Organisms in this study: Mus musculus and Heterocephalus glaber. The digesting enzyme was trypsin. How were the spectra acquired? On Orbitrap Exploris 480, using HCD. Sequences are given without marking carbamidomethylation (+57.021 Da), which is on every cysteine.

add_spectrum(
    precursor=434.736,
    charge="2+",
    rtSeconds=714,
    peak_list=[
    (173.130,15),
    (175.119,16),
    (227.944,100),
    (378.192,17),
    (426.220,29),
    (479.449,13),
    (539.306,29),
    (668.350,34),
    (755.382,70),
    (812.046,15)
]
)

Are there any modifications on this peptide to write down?
None to report.

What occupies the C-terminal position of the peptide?
The residue is arginine (R).

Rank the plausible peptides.
ISELNHR
Confidence: 99%

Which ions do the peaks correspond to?
173.130 → a2
175.119 → y1
378.192 → y6++
426.220 → y3
539.306 → y4
668.350 → y5
755.382 → y6

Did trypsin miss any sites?
No, none.